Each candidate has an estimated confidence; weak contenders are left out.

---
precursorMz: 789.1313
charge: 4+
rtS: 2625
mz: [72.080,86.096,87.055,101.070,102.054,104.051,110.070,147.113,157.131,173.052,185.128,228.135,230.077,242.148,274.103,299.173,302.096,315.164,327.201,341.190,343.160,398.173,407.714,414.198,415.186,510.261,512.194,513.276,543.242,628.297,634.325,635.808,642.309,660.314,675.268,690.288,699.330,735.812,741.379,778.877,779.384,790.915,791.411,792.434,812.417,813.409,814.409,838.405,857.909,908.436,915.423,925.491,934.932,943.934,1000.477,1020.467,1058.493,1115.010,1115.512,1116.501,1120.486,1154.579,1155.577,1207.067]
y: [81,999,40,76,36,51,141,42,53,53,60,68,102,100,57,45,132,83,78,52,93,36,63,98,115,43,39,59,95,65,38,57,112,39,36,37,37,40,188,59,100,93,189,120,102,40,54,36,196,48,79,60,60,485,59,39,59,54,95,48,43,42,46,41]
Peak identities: 86.096 (L/I immonium) | 943.934 (y18^2) | 857.909 (y16^2) | 741.379 (b7) | 110.070 (H immonium) | 302.096 (b3) | 415.186 (b4) | 642.309 (b6) | 812.417 (b8) | 230.077 (int(ND)) | 779.384 (y14^2 M+1) | 242.148 (int(IQ)) | 414.198 (int(AIND)) | 1115.512 (y21^2 M+1) | 543.242 (b5) | 343.160 (int(IND)) | 72.080 (V immonium) | 915.423 (y17^2) | 327.201 (int(QVV)) | 101.070 (Q immonium) | 228.135 (int(QV)) | 628.297 (y6) | 925.491 (b9) | 934.932 (y18-H2O^2) | 185.128 (int(AI)) | 778.877 (y14^2) | 513.276 (y5) | 1000.477 (y19^2) | 274.103 (a3) | 635.808 (y11^2) | 1115.010 (y21^2) | 814.409 (y15^2) | 173.052 (b2) | 341.190 (y3) | 1155.577 (b11 M+1) | 299.173 (int(AIN)) | 1154.579 (b11) | 147.113 (y1) | 1207.067 (y23^2) | 87.055 (N immonium) | 1020.467 (y9) | 102.054 (E immonium)
Candidates, best first: {"N(+0.98)GEIQVVAINDLGDSATNAHLTQYDTAHGK": "95%"}
PTMs: deamidation on N1
Formula: C133H209N39O50
Species: Methylotuvimicrobium alcaliphilum

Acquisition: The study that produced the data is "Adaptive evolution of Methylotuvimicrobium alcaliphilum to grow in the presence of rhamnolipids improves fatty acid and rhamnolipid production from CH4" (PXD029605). Organism(s): Methylotuvimicrobium alcaliphilum 20Z. Digestion of the proteins employed trypsin. Tandem mass spectra were obtained on 6550 iFunnel Q-TOF LC/MS.